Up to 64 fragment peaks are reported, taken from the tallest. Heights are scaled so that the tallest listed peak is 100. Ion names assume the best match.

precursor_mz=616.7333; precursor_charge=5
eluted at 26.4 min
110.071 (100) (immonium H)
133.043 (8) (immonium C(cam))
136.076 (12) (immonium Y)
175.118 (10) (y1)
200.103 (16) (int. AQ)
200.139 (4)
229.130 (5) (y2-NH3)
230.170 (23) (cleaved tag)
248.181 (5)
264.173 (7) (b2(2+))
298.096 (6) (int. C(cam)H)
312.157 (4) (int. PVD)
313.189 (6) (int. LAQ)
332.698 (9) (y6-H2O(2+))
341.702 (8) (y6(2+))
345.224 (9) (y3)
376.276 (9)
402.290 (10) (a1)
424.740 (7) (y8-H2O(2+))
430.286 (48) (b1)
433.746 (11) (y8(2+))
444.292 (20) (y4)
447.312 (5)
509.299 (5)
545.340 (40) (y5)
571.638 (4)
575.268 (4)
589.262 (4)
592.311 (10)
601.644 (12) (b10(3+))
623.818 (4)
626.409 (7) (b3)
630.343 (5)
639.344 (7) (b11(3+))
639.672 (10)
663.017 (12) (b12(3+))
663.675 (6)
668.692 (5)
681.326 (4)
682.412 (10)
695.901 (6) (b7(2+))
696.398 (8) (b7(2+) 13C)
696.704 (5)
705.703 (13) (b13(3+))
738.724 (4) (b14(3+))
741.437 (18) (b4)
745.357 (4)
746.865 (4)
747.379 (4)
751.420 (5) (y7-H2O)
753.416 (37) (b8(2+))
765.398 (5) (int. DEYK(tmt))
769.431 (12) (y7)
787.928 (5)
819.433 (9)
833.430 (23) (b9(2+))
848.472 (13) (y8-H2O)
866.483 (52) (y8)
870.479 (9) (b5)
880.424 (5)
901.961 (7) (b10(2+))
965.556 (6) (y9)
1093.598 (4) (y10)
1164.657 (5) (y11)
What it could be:
* (tmt)-K(lac)PVDEYK(tmt)DC(cam)HLAQVPSHTVVAR [more likely than not, 75%]
Precursor neutral mass: 3078.630 Da

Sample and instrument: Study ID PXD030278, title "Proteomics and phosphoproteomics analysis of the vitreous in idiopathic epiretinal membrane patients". Sample origin: Homo sapiens. The sample: material: vitreous humor. The sample was digested using trypsin. Tandem mass spectra were obtained on Orbitrap Exploris 480 by means of HCD fragmentation.